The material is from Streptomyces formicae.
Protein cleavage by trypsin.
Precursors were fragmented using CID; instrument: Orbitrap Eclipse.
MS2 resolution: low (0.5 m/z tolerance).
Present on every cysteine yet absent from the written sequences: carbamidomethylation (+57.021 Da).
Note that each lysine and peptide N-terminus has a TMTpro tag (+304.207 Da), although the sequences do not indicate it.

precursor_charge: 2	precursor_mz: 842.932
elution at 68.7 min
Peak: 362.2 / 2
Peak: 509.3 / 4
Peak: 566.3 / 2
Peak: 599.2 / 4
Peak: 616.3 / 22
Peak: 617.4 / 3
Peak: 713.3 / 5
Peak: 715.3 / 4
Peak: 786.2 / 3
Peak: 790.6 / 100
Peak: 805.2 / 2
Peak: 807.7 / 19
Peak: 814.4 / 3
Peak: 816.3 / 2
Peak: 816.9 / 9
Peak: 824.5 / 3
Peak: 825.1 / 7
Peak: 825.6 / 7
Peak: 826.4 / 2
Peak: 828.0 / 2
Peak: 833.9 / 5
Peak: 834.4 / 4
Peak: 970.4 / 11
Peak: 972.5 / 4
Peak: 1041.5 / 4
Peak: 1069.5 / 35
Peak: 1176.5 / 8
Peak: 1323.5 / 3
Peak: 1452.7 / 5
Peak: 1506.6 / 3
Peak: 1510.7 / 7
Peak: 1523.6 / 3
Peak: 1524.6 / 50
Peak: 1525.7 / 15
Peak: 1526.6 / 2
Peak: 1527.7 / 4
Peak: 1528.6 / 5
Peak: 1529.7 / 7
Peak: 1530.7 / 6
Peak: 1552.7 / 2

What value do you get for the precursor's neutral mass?
Neutral mass = 2 × (m/z − 1.00728) = 1683.849 Da.

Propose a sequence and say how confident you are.
GFGFEQVPGSAER (confident)

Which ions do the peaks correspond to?
ion	m/z
b1	362.2
b2	509.3
b3	566.3
y6-NH3	599.2
y6	616.3
y6 13C	617.4
b4	713.3
y7	715.3
a5	814.4
b5-H2O	824.5
precursor-H2O++	833.9
b6	970.4
y9	972.5
a7	1041.5
b7	1069.5
y11	1176.5
y12	1323.5
b12	1510.7

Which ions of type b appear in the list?
b1, b2, b3, b4, b6, b7 and b12.